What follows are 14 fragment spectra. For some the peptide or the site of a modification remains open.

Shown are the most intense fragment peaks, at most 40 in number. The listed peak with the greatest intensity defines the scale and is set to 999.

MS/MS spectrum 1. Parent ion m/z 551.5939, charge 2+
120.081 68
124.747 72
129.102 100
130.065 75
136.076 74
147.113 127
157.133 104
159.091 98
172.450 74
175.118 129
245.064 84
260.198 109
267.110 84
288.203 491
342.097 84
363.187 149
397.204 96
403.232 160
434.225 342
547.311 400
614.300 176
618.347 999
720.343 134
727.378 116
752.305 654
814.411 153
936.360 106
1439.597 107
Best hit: unassigned

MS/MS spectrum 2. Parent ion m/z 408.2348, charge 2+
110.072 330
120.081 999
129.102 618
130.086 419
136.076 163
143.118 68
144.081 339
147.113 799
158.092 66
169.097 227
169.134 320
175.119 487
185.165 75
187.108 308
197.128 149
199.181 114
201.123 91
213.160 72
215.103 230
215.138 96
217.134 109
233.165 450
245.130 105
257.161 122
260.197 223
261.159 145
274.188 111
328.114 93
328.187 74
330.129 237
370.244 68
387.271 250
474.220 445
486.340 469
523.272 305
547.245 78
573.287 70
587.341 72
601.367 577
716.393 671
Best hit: VDDVLVR
Estimated confidence: 90%
Competing matches: VDDVIVR (5%)
Mass alone cannot separate the I and L versions.
Share of listed intensity explained: 34%
Ion assignments (top candidate): 158.092: y1-NH3; 175.119: y1; 187.108: a2; 215.103: b2; 257.161: y2-NH3; 274.188: y2; 328.187: DVL internal; 330.129: b3; 370.244: y3-NH3; 387.271: y3; 486.340: y4; 601.367: y5; 716.393: y6

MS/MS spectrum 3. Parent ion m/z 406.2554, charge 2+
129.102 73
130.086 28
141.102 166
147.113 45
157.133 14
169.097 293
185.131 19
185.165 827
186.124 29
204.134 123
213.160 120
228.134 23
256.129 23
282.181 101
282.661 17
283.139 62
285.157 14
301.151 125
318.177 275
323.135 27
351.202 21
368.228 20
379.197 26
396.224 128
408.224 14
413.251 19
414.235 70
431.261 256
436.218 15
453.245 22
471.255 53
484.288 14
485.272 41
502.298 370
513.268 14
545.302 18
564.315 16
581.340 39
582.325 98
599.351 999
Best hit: VIPALNGK
Estimated confidence: 98%
Share of listed intensity explained: 91%
Ion assignments: 129.102: y1-H2O; 130.086: y1-NH3; 141.102: PA-CO internal; 147.113: y1; 169.097: PA internal; 185.165: a2; 186.124: y2-H2O; 204.134: y2; 213.160: b2; 228.134: LN internal; 282.181: IPA internal; 285.157: LNG internal; 301.151: y3-NH3; 318.177: y3; 396.224: PALN internal; 413.251: y4-H2O; 414.235: y4-NH3; 431.261: y4; 453.245: PALNG internal; 485.272: y5-NH3; 502.298: y5; 582.325: y6-NH3; 599.351: y6

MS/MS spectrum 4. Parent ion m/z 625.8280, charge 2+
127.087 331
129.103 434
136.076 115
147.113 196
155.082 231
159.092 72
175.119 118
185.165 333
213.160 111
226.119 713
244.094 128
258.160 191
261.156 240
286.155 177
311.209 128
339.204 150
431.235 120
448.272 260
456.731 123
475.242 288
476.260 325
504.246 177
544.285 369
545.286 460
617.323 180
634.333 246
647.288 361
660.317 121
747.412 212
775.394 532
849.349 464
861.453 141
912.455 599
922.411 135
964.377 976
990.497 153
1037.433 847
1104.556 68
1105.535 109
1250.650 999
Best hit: YGTRVGLQDGGK
Estimated confidence: 80%
Ion assignments: 129.103: y1-H2O; 136.076: imm. Y; 147.113: y1; 261.156: y3; 504.246: y5; 617.323: y6; 634.333: b6; 747.412: b7; 990.497: b9; 1104.556: b11; 1250.650: prec

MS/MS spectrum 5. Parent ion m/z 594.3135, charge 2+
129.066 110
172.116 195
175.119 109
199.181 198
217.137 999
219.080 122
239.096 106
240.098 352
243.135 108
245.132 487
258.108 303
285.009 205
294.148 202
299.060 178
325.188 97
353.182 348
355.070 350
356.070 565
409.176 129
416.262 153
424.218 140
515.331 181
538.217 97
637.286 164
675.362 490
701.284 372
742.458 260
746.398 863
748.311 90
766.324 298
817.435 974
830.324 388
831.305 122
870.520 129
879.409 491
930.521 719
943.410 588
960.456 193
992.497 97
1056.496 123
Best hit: EQLAAC[+57.0215]VAAVR
Estimated confidence: 99%
Share of listed intensity explained: 38%
Ion assignments: 175.119: y1; 240.098: b2-H2O; 258.108: b2; 353.182: b3-H2O; 416.262: y4; 424.218: b4-H2O; 515.331: y5; 675.362: y6; 746.398: y7; 817.435: y8; 930.521: y9

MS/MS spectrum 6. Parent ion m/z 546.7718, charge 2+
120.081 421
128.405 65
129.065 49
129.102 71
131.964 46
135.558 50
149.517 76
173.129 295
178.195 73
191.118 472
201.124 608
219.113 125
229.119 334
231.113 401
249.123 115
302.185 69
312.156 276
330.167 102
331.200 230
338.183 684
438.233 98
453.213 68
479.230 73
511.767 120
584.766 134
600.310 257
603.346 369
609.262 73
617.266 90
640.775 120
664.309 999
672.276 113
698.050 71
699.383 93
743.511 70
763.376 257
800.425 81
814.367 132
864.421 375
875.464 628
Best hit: DLTVGQM[+15.9949]QGK
Estimated confidence: 80%
Ion assignments: 129.102: y1-H2O; 201.124: a2; 229.119: b2; 312.156: b3-H2O; 330.167: b3; 479.230: y4; 600.310: y6-CH4SO; 664.309: y6; 699.383: y7-CH4SO; 763.376: y7; 800.425: y8-CH4SO; 864.421: y8

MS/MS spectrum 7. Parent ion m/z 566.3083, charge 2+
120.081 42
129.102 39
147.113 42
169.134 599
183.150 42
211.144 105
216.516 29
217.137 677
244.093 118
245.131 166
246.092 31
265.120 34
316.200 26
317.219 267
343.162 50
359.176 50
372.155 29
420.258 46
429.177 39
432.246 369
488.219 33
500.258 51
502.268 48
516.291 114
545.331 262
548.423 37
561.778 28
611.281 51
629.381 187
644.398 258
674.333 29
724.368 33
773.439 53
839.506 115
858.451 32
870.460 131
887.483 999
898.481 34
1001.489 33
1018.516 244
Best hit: none found

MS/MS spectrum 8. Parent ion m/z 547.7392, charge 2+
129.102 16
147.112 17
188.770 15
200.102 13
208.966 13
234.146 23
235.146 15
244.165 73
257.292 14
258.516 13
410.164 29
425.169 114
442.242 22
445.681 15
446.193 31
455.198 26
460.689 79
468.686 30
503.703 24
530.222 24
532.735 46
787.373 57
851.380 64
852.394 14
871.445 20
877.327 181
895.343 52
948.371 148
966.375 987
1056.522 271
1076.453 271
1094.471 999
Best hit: unknown

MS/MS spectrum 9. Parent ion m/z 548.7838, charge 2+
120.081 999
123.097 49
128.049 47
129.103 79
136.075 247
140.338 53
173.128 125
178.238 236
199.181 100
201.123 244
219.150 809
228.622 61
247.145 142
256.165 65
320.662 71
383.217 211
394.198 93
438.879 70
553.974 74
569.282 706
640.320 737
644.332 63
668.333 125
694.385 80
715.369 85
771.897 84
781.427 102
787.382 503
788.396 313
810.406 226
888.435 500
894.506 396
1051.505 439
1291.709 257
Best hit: no peptide assigned

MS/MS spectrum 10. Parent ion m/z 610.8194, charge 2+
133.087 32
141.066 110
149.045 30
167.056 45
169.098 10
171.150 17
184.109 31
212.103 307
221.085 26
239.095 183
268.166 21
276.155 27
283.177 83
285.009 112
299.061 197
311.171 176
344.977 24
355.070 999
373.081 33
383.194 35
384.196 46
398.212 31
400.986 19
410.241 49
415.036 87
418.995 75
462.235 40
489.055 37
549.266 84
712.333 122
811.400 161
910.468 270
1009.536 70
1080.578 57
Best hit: no reliable match

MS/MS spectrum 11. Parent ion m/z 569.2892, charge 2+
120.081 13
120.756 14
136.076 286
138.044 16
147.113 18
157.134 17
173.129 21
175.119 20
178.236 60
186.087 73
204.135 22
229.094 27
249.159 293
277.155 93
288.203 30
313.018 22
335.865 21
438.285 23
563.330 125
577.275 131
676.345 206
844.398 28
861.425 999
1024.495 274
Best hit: LYGQVC[+57.0215]ELR
Estimated confidence: 95%
Share of listed intensity explained: 86%
Ion assignments: 136.076: imm. Y; 175.119: y1; 186.087: GQ internal; 249.159: a2; 277.155: b2; 288.203: y2; 577.275: y4; 676.345: y5; 844.398: y7-NH3; 861.425: y7; 1024.495: y8

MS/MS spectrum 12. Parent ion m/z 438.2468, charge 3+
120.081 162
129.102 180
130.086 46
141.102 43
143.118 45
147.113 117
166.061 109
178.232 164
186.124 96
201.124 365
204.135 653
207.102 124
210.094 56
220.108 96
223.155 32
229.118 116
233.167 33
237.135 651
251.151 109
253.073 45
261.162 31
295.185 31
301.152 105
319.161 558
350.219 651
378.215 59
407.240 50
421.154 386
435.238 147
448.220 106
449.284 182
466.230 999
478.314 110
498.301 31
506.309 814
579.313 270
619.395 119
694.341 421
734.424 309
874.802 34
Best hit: unknown

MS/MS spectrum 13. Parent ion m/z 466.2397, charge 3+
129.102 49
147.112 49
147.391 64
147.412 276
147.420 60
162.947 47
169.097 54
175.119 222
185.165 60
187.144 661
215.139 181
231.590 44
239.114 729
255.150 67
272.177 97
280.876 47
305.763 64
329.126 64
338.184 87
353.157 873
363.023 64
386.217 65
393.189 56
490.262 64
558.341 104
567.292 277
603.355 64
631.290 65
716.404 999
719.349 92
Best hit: not identified

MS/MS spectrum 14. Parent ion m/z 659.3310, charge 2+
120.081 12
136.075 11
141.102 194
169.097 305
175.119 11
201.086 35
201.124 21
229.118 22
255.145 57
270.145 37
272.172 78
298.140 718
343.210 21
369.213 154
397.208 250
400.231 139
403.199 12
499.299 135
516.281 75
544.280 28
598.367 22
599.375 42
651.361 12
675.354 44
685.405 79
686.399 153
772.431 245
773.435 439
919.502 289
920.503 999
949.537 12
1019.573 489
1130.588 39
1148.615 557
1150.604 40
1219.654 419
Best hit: unknown

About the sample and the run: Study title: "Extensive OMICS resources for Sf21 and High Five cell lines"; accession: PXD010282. Species in the dataset: Spodoptera frugiperda and Trichoplusia ni. Proteolysis was carried out with trypsin. Multiply charged fragments may be listed at their singly charged m/z, since the data were charge-deconvoluted.